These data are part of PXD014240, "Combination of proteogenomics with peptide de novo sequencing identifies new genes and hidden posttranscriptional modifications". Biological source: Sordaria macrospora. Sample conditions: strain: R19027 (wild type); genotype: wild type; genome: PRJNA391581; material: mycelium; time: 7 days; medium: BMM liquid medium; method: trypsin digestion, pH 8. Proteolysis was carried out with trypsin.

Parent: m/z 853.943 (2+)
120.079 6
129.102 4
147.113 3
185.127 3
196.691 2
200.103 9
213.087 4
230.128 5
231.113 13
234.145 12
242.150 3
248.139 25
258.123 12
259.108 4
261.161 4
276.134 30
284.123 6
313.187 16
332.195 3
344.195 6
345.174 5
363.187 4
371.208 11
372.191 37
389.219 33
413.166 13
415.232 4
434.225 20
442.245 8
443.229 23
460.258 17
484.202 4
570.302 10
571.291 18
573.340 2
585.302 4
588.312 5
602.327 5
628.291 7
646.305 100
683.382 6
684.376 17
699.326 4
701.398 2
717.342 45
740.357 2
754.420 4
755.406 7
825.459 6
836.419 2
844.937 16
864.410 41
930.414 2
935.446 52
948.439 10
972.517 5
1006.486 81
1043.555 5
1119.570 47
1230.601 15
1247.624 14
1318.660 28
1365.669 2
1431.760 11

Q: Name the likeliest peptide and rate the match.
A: QFLAQLAAFAPDAESK
Probability: 99%
Also possible: -

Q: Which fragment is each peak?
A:
- 147.113: y_1
- 234.145: y_2
- 363.187: y_3
- 434.225: y_4
- 646.305: y_6
- 717.342: y_7
- 864.410: y_8
- 935.446: y_9
- 1006.486: y_10
- 1119.570: y_11
- 1247.624: y_12
- 1318.660: y_13
- 1431.760: y_14
- 276.134: b_2
- 389.219: b_3
- 460.258: b_4
- 588.312: b_5
- 701.398: b_6
- 129.102: y_1-H2O
- 345.174: y_3-H2O
- 628.291: y_6-H2O
- 699.326: y_7-H2O
- 1230.601: y_12-NH3
- 258.123: b_2-H2O
- 259.108: b_2-NH3
- 371.208: b_3-H2O
- 372.191: b_3-NH3
- 442.245: b_4-H2O
- 443.229: b_4-NH3
- 570.302: b_5-H2O
- 571.291: b_5-NH3
- 683.382: b_6-H2O
- 684.376: b_6-NH3
- 754.420: b_7-H2O
- 755.406: b_7-NH3
- 825.459: b_8-H2O
- 248.139: a_2
- 844.937: parent-H2O++
- 185.127: int LA
- 200.103: int AQ
- 213.087: int PD
- 242.150: int QL
- 261.161: int FL
- 284.123: int APD
- 313.187: int LAQ
- 332.195: int FLA
- 413.166: int PDAE
- 120.079: imm. F

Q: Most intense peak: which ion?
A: The peak at m/z 646.305 is assigned to y_6, which represents the last 6 residues (PDAESK), charge 1+.